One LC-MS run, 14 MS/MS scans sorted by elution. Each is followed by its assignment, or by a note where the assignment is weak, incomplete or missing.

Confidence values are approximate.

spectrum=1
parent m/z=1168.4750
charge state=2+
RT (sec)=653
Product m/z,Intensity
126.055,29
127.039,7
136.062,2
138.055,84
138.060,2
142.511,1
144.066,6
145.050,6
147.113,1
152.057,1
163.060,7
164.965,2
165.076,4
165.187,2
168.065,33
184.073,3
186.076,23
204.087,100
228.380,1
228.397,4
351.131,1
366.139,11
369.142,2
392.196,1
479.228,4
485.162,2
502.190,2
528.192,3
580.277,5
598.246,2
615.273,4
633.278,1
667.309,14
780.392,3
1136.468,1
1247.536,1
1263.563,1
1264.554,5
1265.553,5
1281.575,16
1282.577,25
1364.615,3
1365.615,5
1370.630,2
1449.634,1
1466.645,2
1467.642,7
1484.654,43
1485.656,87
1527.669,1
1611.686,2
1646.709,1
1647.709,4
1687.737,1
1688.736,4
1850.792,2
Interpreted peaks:
138.055 HexNAc fragment oxonium
144.066 HexNAc fragment oxonium
147.113 y1
168.065 HexNAc-2H2O oxonium
186.076 HexNAc-H2O oxonium
204.087 HexNAc oxonium
366.139 HexHexNAc oxonium
392.196 y3
479.228 y4
485.162 b5-NH3
502.190 b5
528.192 Hex2HexNAc oxonium
580.277 y5
598.246 b6-NH3
615.273 b6
667.309 y6
780.392 y7
1281.575 Y0
1282.577 Y0 13C
1484.654 Y1
1687.737 Y2
What it could be:
* DTNGN[Glycan:HexNAc2Hex4]ISTSNMK	0.90
Calculated mass: 2334.9367 Da; Precursor error: -0.5 ppm; Bond coverage: 6 of 11; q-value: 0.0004

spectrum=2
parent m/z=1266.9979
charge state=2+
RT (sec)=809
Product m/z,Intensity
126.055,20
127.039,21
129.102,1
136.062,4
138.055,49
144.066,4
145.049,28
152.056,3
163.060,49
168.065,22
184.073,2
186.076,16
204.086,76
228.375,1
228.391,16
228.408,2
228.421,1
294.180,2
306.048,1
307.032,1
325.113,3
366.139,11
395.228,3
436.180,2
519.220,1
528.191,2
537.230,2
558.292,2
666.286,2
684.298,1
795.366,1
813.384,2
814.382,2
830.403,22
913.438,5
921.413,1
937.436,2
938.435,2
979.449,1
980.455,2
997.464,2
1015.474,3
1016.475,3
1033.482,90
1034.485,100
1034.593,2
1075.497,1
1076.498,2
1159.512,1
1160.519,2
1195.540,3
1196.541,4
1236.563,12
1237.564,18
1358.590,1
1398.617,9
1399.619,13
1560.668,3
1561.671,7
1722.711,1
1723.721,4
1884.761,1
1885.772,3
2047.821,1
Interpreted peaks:
129.102 y1-H2O
138.055 HexNAc fragment oxonium
144.066 HexNAc fragment oxonium
168.065 HexNAc-2H2O oxonium
186.076 HexNAc-H2O oxonium
204.086 HexNAc oxonium
294.180 y2
366.139 HexHexNAc oxonium
395.228 y3
436.180 b4
519.220 b5-H2O
528.191 Hex2HexNAc oxonium
537.230 b5
558.292 y4
666.286 b6-H2O
684.298 b6
830.403 Y0
1033.482 Y1
1034.485 Y1 13C
1236.563 Y2
1237.564 Y2 13C
1398.617 Y3
1399.619 Y3 13C
1560.668 Y4
1722.711 Y5
What it could be:
* GTN[Glycan:HexNAc2Hex8]YTFK	0.90
Calculated mass: 2531.9784 Da; Precursor error: +1.1 ppm; Bond coverage: 4 of 6; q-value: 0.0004

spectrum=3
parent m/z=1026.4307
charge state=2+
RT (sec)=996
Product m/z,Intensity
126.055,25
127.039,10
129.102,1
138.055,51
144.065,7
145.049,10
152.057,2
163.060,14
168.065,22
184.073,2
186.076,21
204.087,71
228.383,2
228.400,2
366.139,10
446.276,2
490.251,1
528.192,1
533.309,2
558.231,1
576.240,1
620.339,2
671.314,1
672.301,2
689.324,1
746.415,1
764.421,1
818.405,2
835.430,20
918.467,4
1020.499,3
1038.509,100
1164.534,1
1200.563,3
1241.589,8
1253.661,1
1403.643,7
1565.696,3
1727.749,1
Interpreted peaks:
129.102 y1-H2O
138.055 HexNAc fragment oxonium
144.065 HexNAc fragment oxonium
168.065 HexNAc-2H2O oxonium
186.076 HexNAc-H2O oxonium
204.087 HexNAc oxonium
366.139 HexHexNAc oxonium
446.276 y3
528.192 Hex2HexNAc oxonium
533.309 y4
558.231 b5-H2O
576.240 b5
620.339 y5
671.314 b6-H2O
672.301 b6-NH3
689.324 b6
835.430 Y0
1038.509 Y1
1241.589 Y2
1403.643 Y3
1565.696 Y4
1727.749 Y5
What it could be:
* TN[Glycan:HexNAc2Hex5]SSWLK	0.90
Calculated mass: 2050.8464 Da; Precursor error: +0.2 ppm; Bond coverage: 5 of 6; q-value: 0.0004

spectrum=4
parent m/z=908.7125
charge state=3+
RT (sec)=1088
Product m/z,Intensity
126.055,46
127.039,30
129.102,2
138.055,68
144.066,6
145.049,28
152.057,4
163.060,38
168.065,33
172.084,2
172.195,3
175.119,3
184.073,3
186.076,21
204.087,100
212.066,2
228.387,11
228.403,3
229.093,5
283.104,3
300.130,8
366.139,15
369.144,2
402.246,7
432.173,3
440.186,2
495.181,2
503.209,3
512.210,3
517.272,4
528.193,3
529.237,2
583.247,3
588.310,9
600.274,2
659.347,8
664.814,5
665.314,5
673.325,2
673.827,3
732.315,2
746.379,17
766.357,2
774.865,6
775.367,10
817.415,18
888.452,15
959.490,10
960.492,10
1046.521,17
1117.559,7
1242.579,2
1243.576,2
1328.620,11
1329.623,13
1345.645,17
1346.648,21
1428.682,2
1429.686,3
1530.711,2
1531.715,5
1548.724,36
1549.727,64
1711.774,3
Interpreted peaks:
138.055 HexNAc fragment oxonium
144.066 HexNAc fragment oxonium
168.065 HexNAc-2H2O oxonium
175.119 y1
186.076 HexNAc-H2O oxonium
204.087 HexNAc oxonium
212.066 b2-NH3
229.093 b2
283.104 b3-NH3
300.130 b3
366.139 HexHexNAc oxonium
402.246 y3
440.186 b5-H2O
512.210 b6-NH3
517.272 y4
528.193 Hex2HexNAc oxonium
529.237 b6
583.247 b7-NH3
588.310 y5
600.274 b7
659.347 y6
673.325 Y0 2+
673.827 Y0 2+ 13C
746.379 y7
774.865 Y1 2+
775.367 Y1 2+ 13C
817.415 y8
888.452 y9
959.490 y10
960.492 y10 13C
1046.521 y11
1117.559 y12
1345.645 Y0
1346.648 Y0 13C
1548.724 Y1
1549.727 Y1 13C
What it could be:
* NN[Glycan:HexNAc2Hex6]ASAAASAADNLR	0.90
Calculated mass: 2723.1139 Da; Precursor error: +0.7 ppm; Bond coverage: 11 of 13; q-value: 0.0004

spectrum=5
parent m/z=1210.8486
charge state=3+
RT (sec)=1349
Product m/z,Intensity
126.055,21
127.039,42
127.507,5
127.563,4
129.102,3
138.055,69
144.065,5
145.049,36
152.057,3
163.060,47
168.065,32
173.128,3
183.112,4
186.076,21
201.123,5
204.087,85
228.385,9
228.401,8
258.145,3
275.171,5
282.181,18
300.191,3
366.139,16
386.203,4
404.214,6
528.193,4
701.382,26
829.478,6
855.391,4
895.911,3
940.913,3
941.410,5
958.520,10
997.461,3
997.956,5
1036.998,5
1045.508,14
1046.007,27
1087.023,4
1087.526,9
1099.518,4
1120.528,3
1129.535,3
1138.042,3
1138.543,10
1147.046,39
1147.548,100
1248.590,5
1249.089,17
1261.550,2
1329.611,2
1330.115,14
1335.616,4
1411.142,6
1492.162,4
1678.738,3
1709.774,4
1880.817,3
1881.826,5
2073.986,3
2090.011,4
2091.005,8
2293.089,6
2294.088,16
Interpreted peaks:
129.102 y1-H2O
138.055 HexNAc fragment oxonium
144.065 HexNAc fragment oxonium
168.065 HexNAc-2H2O oxonium
173.128 a2
183.112 b2-H2O
186.076 HexNAc-H2O oxonium
201.123 b2
204.087 HexNAc oxonium
258.145 y2-NH3
275.171 y2
282.181 b3-H2O
300.191 b3
366.139 HexHexNAc oxonium
386.203 y3-H2O
404.214 y3
528.193 Hex2HexNAc oxonium
701.382 y6
829.478 y7
895.911 y16 2+
958.520 y8
1045.508 Y0 2+
1046.007 Y0 2+ 13C
1147.046 Y1 2+
1147.548 Y1 2+ 13C
1248.590 Y2 2+
1329.611 Y3 2+
2090.011 Y0
2091.005 Y0 13C
2293.089 Y1
2294.088 Y1 13C
What it could be:
* VTVLGDGN[Glycan:HexNAc2Hex7]C[Carbamidomethyl]TDEKPTVEQK	0.90
Calculated mass: 3629.5283 Da; Precursor error: -1.2 ppm; Bond coverage: 7 of 18; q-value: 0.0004

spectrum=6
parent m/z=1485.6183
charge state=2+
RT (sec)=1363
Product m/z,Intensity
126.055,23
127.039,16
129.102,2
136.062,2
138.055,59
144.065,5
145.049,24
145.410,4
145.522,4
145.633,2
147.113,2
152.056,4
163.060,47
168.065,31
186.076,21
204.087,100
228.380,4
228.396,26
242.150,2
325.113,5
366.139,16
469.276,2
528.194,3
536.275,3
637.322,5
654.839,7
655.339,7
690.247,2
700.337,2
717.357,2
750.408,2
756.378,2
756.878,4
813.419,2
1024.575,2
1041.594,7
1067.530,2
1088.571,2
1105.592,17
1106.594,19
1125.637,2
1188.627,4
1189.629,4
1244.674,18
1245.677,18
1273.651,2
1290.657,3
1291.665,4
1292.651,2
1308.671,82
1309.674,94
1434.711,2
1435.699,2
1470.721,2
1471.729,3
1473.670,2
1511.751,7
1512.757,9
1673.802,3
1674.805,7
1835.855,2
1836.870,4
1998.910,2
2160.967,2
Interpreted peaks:
129.102 y1-H2O
138.055 HexNAc fragment oxonium
144.065 HexNAc fragment oxonium
147.113 y1
168.065 HexNAc-2H2O oxonium
186.076 HexNAc-H2O oxonium
204.087 HexNAc oxonium
242.150 b2
366.139 HexHexNAc oxonium
469.276 b4
528.194 Hex2HexNAc oxonium
536.275 y4
637.322 y5
654.839 Y1 2+
655.339 Y1 2+ 13C
700.337 b6-NH3
717.357 b6
750.408 y6
756.378 Y2 2+
756.878 Y2 2+ 13C
813.419 b7-NH3
1105.592 Y0
1106.594 Y0 13C
1308.671 Y1
1309.674 Y1 13C
1511.751 Y2
1512.757 Y2 13C
1673.802 Y3
1674.805 Y3 13C
1835.855 Y4
What it could be:
* IQN[Glycan:HexNAc2Hex9]LTM[Oxidation]IEK	0.90
Calculated mass: 2969.2191 Da; Precursor error: +1.0 ppm; Bond coverage: 6 of 8; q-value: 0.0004

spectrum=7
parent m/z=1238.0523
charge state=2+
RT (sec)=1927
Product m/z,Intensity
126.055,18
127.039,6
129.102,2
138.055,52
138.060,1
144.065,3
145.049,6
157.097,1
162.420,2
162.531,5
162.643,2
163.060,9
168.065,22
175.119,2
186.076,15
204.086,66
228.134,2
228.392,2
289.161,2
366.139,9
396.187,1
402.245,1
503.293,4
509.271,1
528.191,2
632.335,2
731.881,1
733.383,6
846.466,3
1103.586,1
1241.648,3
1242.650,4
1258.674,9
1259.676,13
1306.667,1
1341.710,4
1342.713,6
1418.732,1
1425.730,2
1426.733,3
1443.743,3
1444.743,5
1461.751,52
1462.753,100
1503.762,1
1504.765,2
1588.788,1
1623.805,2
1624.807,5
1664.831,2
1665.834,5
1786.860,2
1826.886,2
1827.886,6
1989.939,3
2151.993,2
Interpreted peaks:
129.102 a2
138.055 HexNAc fragment oxonium
144.065 HexNAc fragment oxonium
157.097 b2
168.065 HexNAc-2H2O oxonium
175.119 y1
186.076 HexNAc-H2O oxonium
204.086 HexNAc oxonium
228.134 b3
289.161 y2
366.139 HexHexNAc oxonium
396.187 b5-NH3
402.245 y3
503.293 y4
509.271 b6-NH3
528.191 Hex2HexNAc oxonium
632.335 y5
733.383 y6
846.466 y7
1258.674 Y0
1259.676 Y0 13C
1461.751 Y1
1664.831 Y2
1826.886 Y3
What it could be:
* GVAAN[Glycan:HexNAc2Hex5]LTETLNR	0.90
Calculated mass: 2474.0906 Da; Precursor error: -0.2 ppm; Bond coverage: 9 of 11; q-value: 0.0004

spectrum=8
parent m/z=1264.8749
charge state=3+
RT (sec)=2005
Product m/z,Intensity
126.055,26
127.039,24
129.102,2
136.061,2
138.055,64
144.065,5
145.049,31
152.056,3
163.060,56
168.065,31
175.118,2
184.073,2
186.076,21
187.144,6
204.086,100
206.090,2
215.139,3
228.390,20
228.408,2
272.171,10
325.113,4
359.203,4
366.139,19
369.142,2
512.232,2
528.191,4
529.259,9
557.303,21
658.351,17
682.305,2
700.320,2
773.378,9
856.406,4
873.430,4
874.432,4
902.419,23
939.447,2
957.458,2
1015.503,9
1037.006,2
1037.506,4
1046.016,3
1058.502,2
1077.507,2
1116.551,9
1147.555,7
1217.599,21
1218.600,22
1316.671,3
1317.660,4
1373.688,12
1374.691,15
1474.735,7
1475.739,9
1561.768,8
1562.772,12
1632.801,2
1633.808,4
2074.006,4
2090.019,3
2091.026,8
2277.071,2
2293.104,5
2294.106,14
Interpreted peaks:
138.055 HexNAc fragment oxonium
144.065 HexNAc fragment oxonium
168.065 HexNAc-2H2O oxonium
175.118 y1
186.076 HexNAc-H2O oxonium
187.144 a2
204.086 HexNAc oxonium
215.139 b2
272.171 y2
359.203 y3
366.139 HexHexNAc oxonium
512.232 b5-NH3
528.191 Hex2HexNAc oxonium
529.259 b5
557.303 y5
658.351 y6
700.320 b7-NH3
773.378 y7
856.406 b9-NH3
873.430 b9
874.432 b9 13C
902.419 y8
957.458 b10-NH3
1015.503 y9
1058.502 b11-NH3
1116.551 y10
1217.599 y11
1218.600 y11 13C
1316.671 y12
1317.660 b13
1373.688 y13
1374.691 y13 13C
1474.735 y14
1475.739 y14 13C
1561.768 y15
1562.772 y15 13C
1632.801 y16
1633.808 y16 13C
2090.019 Y0
2293.104 Y1
What it could be:
* TIEN[Glycan:HexNAc2Hex8]ASTGVTTIEDTPTSPR	0.90
Calculated mass: 3791.5988 Da; Precursor error: +1.1 ppm; Bond coverage: 16 of 19; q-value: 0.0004

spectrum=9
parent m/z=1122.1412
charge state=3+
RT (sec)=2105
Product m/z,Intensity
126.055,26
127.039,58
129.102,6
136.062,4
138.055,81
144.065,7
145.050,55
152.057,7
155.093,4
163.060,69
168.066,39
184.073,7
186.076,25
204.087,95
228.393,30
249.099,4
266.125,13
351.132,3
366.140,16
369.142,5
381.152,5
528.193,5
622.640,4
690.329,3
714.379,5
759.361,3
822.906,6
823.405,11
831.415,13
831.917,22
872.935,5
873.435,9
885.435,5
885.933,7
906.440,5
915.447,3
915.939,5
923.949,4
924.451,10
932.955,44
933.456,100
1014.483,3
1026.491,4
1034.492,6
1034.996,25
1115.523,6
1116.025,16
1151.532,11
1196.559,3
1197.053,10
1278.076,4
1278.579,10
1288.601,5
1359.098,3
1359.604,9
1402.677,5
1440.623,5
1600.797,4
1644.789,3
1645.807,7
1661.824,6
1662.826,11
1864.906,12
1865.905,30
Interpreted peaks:
129.102 y1-H2O
138.055 HexNAc fragment oxonium
144.065 HexNAc fragment oxonium
168.066 HexNAc-2H2O oxonium
186.076 HexNAc-H2O oxonium
204.087 HexNAc oxonium
249.099 b2-NH3
266.125 b2
366.140 HexHexNAc oxonium
381.152 b3
528.193 Hex2HexNAc oxonium
831.415 Y0 2+
831.917 Y0 2+ 13C
932.955 Y1 2+
1034.492 Y2 2+
1115.523 Y3 2+
1116.025 Y3 2+ 13C
1151.532 b10
1196.559 Y4 2+
1197.053 Y4 2+ 13C
1288.601 b11
1661.824 Y0
1662.826 Y0 13C
1864.906 Y1
What it could be:
* HQDLENSIVDHLN[Glycan:HexNAc2Hex8]K	0.90
Calculated mass: 3363.3982 Da; Precursor error: +1.1 ppm; Bond coverage: 4 of 13; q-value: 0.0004

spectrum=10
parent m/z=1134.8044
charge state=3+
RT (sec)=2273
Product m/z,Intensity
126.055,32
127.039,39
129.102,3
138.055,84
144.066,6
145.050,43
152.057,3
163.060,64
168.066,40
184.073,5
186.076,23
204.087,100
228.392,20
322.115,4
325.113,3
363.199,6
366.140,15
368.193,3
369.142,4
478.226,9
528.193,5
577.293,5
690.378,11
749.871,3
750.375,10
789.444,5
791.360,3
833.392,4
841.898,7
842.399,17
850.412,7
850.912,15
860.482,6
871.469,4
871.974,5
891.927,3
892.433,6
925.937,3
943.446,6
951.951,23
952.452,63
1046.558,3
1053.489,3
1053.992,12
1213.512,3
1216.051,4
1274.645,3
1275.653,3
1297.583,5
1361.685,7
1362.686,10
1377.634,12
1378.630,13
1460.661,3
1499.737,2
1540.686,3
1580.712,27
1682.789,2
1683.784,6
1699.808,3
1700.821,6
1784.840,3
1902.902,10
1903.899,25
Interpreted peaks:
138.055 HexNAc fragment oxonium
144.066 HexNAc fragment oxonium
168.066 HexNAc-2H2O oxonium
184.073 b2-H2O
186.076 HexNAc-H2O oxonium
204.087 HexNAc oxonium
322.115 b3-NH3
363.199 y3
366.140 HexHexNAc oxonium
478.226 y4
528.193 Hex2HexNAc oxonium
577.293 y5
690.378 y6
749.871 y13 2+
789.444 y7
850.412 Y0 2+
860.482 y8
951.951 Y1 2+
1046.558 y9
1053.489 Y2 2+
1274.645 y11
1275.653 y11 13C
1361.685 y12
1362.686 y12 13C
1699.808 Y0
1902.902 Y1
What it could be:
* SN[Glycan:HexNAc2Hex8]HSNNWAVLVDTSR	0.90
Calculated mass: 3401.3887 Da; Precursor error: +0.8 ppm; Bond coverage: 10 of 14; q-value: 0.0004

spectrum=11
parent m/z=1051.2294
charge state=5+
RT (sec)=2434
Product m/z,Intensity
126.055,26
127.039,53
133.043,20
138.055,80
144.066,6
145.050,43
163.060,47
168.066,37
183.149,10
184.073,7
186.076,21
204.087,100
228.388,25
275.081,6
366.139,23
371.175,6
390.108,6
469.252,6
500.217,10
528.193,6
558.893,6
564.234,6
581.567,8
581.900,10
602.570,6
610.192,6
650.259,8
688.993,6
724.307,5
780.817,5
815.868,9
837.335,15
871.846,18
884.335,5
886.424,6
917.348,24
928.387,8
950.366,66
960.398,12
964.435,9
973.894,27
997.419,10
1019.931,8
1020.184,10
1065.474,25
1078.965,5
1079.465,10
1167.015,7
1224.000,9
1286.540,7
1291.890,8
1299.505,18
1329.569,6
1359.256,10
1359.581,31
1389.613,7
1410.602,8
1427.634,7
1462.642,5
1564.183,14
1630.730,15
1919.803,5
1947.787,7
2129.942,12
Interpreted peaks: -
What it could be: not identified

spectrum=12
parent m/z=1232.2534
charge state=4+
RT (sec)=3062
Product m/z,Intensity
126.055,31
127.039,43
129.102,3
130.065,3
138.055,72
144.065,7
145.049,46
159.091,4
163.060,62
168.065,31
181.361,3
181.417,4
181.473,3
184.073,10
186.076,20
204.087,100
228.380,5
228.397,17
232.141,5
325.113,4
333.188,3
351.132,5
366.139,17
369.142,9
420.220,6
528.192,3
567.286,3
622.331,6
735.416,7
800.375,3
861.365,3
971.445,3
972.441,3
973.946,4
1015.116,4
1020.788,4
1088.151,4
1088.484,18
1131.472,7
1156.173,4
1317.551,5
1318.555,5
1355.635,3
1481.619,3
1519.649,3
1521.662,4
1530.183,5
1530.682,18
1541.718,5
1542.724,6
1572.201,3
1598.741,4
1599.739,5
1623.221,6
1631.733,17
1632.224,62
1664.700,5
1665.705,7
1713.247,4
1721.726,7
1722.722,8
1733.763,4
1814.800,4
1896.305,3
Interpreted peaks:
138.055 HexNAc fragment oxonium
144.065 HexNAc fragment oxonium
159.091 immonium W
168.065 HexNAc-2H2O oxonium
186.076 HexNAc-H2O oxonium
204.087 HexNAc oxonium
232.141 y2
333.188 y3
366.139 HexHexNAc oxonium
420.220 y4
528.192 Hex2HexNAc oxonium
567.286 y5
622.331 b5
735.416 b6
1088.151 Y1 3+
1088.484 Y1 3+ 13C
1355.635 b12
1530.183 Y0 2+
1530.682 Y0 2+ 13C
1541.718 b13
1542.724 b13 13C
1598.741 b14
1599.739 b14 13C
1631.733 Y1 2+
1632.224 Y1 2+ 13C
What it could be:
* NKEHLLGSSQC[Carbamidomethyl]TWGPSYWC[Carbamidomethyl]SN[Glycan:HexNAc2Hex9]FSTGR via the M+2 peak	0.90
Calculated mass: 4922.9792 Da; Bond coverage: 9 of 25; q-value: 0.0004

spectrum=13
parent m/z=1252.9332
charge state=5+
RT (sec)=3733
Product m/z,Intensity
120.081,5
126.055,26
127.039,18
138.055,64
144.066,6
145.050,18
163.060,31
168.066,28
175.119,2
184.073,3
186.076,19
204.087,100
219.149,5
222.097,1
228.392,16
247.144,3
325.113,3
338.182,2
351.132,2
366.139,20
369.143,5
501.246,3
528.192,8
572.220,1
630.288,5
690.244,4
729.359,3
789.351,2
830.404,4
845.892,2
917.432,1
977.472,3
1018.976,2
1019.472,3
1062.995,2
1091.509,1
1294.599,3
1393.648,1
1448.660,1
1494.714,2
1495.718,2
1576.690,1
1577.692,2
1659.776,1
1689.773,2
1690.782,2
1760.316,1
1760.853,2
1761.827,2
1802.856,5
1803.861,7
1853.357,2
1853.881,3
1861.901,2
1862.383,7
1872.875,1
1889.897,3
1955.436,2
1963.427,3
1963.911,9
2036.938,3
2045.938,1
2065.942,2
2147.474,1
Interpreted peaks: -
What it could be: no reliable match

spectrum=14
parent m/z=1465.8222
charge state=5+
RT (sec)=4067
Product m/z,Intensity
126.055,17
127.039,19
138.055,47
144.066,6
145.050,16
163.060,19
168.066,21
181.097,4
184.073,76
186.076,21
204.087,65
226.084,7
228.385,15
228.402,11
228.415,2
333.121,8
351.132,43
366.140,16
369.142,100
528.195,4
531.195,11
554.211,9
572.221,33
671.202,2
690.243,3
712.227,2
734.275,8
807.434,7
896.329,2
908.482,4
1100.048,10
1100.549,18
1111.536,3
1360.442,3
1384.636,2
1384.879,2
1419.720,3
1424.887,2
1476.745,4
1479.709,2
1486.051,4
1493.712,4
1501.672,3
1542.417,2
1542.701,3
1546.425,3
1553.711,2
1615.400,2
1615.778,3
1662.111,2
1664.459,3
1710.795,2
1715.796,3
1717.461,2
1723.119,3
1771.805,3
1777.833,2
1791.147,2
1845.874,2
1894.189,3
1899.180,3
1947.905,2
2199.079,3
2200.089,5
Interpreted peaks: -
What it could be: no peptide assigned

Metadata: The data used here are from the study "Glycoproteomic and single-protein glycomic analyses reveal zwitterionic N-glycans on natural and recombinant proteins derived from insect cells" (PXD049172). The study covers Spodoptera frugiperda and Trichoplusia ni. Qualitative glycoproteomic survey of the native N-glycoproteome of insect cell lines used for recombinant protein production, looking for non-human glycan features such as phosphorylcholine and glucuronic acid. Whole-cell tryptic digests were enriched for glycopeptides by ion-pairing HILIC, and individual fractions were analysed by LC-MS/MS. These runs are fractions of a single pooled Sf9 sample. Sample details: strain: Sf9; material: whole cell lysate; medium: IPL-41 medium without additives; time: 4 days; extract: tryptic glycopeptides, IP-HILIC enriched; fraction: IP-HILIC fraction 37. Peptides were generated by digestion with trypsin. Spectra from Orbitrap Exploris 480.